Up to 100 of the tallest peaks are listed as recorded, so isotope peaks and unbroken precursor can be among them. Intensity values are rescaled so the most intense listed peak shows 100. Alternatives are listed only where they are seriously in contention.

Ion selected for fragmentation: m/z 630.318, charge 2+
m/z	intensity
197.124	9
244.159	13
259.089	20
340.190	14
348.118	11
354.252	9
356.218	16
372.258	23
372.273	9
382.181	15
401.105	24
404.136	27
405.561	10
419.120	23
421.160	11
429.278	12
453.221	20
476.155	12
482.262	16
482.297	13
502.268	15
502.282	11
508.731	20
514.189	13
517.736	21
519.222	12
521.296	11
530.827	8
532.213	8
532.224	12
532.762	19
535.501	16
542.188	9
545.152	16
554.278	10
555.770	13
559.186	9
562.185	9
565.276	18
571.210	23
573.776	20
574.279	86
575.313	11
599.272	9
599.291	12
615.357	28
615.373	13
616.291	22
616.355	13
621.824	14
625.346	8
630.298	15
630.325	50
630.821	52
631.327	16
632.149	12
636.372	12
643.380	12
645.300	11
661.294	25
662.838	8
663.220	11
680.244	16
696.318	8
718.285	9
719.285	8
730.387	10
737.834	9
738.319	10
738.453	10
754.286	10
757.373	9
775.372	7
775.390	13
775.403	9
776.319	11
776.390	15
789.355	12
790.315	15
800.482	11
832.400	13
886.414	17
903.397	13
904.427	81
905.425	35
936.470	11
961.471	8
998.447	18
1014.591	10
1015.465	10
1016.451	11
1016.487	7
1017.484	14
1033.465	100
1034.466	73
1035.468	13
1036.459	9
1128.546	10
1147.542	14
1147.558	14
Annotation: b3 = 356.218 | y3 = 372.258 | C[Carbamidomethyl]WG internal = 404.136 | EEC[Carbamidomethyl] internal = 419.120 | y4 = 429.278 | EC[Carbamidomethyl]W internal = 476.155 | y8-NH3²⁺ = 508.731 | y9-NH3²⁺ = 565.276 | y9²⁺ = 573.776 | y5 = 615.357 | y5 iso1 = 616.355 | parent-NH3²⁺ = 621.824 | parent²⁺ = 630.325 | parent²⁺ iso1 = 630.821 | parent²⁺ iso2 = 631.327 | b5 = 645.300 | y6 = 775.390 | y7-H2O = 886.414 | y7 = 904.427 | y7 iso1 = 905.425 | y8-H2O = 1015.465 | y8-NH3 = 1016.451 | b8 = 1016.487 | y8 = 1033.465 | y8 iso1 = 1034.466 | y8 iso2 = 1035.468 | y9-H2O = 1128.546
Possible sequences:
1. LLEEC[Carbamidomethyl]WGKPK: 0.99
Modifications: carbamidomethylation on C5
Chemical formula: C57H90N14O16S
Calculated monoisotopic mass: 1258.6380 Da
Intensity explained: 42%
Bond coverage: 8 of 9
Measured neutral mass: 1258.621 Da
Cleavage: one end was not made by the enzyme
Residues whose order the peaks leave open: P9-K10

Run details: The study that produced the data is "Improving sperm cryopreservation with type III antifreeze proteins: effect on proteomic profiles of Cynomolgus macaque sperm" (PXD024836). Conditions of this sample: organism: Macaca fascicularis; material: sperm. The digesting enzyme was trypsin. The instrument was timsTOF Pro.